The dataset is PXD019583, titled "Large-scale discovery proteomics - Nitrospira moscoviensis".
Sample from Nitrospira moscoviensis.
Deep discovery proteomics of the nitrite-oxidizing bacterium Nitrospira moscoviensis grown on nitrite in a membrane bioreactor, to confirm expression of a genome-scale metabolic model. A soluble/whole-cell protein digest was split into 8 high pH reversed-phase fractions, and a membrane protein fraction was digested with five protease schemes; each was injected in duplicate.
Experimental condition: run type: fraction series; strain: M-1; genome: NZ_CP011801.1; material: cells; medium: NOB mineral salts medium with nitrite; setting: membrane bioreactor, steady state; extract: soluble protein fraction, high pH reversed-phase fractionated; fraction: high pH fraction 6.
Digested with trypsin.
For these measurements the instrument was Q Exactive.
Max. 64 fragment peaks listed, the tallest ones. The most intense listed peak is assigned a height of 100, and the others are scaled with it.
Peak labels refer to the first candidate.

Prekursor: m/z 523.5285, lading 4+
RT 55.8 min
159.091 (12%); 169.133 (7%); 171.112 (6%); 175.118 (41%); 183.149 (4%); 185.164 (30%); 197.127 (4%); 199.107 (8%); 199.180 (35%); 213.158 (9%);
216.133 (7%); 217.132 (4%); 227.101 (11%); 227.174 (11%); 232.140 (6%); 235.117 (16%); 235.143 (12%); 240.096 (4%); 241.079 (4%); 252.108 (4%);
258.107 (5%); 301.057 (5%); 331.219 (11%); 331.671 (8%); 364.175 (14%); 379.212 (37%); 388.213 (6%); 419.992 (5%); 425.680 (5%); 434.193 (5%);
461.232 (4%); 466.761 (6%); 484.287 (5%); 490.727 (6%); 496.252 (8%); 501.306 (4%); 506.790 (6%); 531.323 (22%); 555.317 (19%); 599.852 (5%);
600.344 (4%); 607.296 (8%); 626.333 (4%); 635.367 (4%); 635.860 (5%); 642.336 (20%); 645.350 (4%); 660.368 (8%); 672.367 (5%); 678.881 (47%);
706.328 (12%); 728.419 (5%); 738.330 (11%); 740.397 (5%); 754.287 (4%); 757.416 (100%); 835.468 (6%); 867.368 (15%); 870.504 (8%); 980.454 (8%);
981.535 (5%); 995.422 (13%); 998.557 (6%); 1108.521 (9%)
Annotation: {"y1": 175.118, "y4": 531.323, "y5": 660.368, "y6": 757.416, "y6^2+": 379.212, "y7": 870.504, "y8": 998.557, "y12^3+": 496.252, "b2": 227.174, "y6-17": 740.397, "y8-17": 981.535, "a2": 199.180}
Hits:
1. ILGAIHNNMEQIPELKDR | 90%
Elemental formula: C90H151N27O28S
Calculated monoisotopic mass: 2090.0943 Da
Precursor error: -4.5 ppm
Bond coverage: 8 of 17
Protein match: TFIIS N-terminal domain-containing protein (NITMOv2_1136, A0A0K2GAD6)
Protein positions: 111-128
Protein's organism: Nitrospira moscoviensis
Observed mass: 2090.085 Da